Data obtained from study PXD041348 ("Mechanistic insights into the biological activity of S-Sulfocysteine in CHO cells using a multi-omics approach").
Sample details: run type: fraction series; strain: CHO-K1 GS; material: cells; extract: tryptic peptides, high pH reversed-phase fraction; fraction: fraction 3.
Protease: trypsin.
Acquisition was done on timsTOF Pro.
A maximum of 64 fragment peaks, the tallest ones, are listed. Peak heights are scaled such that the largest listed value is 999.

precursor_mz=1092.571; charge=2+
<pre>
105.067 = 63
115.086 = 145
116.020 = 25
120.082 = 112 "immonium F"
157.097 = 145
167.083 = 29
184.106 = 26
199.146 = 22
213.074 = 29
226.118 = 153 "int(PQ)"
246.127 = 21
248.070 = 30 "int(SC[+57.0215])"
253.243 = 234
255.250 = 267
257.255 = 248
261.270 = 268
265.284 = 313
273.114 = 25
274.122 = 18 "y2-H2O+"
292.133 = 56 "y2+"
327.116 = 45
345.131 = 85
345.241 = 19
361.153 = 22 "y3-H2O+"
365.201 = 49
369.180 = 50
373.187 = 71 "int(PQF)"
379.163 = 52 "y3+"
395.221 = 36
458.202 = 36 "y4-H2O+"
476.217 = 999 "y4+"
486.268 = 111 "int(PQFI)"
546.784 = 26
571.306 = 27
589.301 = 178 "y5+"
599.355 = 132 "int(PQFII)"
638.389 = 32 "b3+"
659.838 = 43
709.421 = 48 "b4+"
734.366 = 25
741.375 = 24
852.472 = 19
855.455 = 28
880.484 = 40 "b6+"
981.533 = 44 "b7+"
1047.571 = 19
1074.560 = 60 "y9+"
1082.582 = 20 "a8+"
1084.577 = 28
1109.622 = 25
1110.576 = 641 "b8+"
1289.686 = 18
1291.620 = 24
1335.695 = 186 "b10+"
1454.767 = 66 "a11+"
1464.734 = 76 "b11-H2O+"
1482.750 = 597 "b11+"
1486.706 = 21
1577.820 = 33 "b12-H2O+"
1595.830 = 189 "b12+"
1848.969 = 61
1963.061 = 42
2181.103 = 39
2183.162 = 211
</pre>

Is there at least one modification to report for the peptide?
Yes - a TMTpro tag on the N-terminus and carbamidomethylation on C16.

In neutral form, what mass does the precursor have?
First m/z − 1.00728, then × 2: 2183.127 Da.

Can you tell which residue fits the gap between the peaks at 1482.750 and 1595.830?
Delta = 113.080; match: leucine or isoleucine (L/I) (residue mass 113.084).

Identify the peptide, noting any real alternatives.
[+304.2071]-LGYAGNTEPQFIIPSC[+57.0215]I
Certainty: 99%

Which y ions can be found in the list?
y2, y3, y4, y5 and y9.

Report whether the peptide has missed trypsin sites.
None present.